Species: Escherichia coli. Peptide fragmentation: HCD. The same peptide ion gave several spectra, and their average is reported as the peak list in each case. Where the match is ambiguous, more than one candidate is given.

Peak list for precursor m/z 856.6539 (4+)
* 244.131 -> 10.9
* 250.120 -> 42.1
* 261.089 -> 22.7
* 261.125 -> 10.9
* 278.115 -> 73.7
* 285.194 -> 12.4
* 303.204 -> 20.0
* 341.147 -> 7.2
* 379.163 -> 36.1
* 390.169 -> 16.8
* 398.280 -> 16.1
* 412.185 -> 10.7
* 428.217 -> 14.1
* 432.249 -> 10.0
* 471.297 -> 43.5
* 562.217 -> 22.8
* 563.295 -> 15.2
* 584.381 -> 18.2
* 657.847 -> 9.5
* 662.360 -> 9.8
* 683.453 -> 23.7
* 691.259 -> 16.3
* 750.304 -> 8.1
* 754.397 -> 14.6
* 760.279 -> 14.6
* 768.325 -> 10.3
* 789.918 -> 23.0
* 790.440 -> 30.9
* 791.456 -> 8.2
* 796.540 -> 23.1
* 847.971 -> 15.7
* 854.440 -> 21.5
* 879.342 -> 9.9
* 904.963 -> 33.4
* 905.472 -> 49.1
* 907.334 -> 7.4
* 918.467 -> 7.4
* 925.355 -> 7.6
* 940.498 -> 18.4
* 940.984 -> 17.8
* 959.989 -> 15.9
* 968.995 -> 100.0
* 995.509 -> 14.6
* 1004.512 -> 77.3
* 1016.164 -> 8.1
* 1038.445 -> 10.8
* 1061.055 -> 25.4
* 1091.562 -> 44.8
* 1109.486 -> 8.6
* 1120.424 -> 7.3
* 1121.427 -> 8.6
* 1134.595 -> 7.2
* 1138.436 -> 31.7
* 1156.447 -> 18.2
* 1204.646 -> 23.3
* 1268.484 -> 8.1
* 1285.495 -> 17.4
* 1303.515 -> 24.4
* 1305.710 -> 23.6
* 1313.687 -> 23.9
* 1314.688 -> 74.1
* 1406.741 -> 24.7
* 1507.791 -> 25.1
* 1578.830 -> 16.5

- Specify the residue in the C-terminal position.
  Lysine, i.e. K.

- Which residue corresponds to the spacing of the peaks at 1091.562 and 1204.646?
  Gap: 113.084 | Match: leucine or isoleucine (L/I) | Residue mass: 113.084

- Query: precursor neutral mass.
  The value is 3422.586 Da, the product of (m/z − 1.00728) and 4.

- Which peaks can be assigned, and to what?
  * 303.204 = y3 +GVK
* 432.249 = y4 +E
* 662.360 = y6 +VM
* 1091.562 = y9 +WDK
* 1204.646 = y10 +L
* 1406.741 = y12 +TT
* 1507.791 = y13 +T
* 754.397 = y13^2
* 1578.830 = y14 +A
* 789.918 = y14^2
* 854.440 = y15^2 +E
* 904.963 = y16^2 +T
* 968.995 = y18^2 +GA
* 1004.512 = y19^2 +A
* 1061.055 = y20^2 +L
* 1134.595 = y21^2 +F
* 278.115 = b2 +NY
* 379.163 = b3 +T
* 768.325 = b6 +PYE
* 1156.447 = b10
* 1303.515 = b11 +F
* 285.194 = y3-18
* 959.989 = y18-18^2
* 995.509 = y19-18^2
* 261.089 = b2-17
* 1138.436 = b10-18
* 250.120 = a2
* 244.131 = internal DK
* 261.125 = internal PY
* 390.169 = internal PYE
* 562.217 = internal PYEGD
* 691.259 = internal PYEGDE
* 905.472 = y16^2 13C

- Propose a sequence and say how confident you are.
  NYTPYEGDESFLAGATEATTTLWDKVMEGVK - 99%